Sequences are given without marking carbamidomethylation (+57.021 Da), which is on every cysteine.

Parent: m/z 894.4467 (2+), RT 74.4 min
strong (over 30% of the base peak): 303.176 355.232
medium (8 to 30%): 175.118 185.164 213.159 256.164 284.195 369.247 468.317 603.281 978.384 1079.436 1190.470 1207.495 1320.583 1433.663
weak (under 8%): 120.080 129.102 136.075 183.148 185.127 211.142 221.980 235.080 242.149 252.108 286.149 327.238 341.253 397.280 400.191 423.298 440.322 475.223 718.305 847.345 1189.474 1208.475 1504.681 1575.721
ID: VIAALLQTMEDQGN(+0.98)QR
Certainty: 99%
Lower-ranked matches: n/a
Molecular formula: C74H126N22O27S
Share of listed intensity explained: 88%
Bonds covered: 13 of 15
Residues whose order the peaks leave open: V1-I2, G13-N14
Annotated peaks: 175.12 y1 | 185.13 internal IA | 185.16 a2 | 213.16 b2 | 242.15 internal LQ | 256.16 internal IAA | 284.20 b3 | 286.15 y2-NH3 | 303.18 y2 | 327.24 a4 | 355.23 b4 | 369.25 internal IAAL | 400.19 y3-H2O | 440.32 a5 | 468.32 b5 | 475.22 y4 | 603.28 y5 | 718.31 y6 | 847.35 y7 | 978.38 y8 | 1079.44 y9 | 1189.47 y10-H2O | 1190.47 y10-NH3 | 1207.50 y10 | 1320.58 y11 | 1433.66 y12 | 1575.72 y14

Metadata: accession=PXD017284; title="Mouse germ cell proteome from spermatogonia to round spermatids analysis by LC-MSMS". Derived from Mus musculus. The sample: material: male germ cells; fraction: fraction 2. The peptides result from digestion with trypsin. Acquisition: HCD on Q Exactive HF.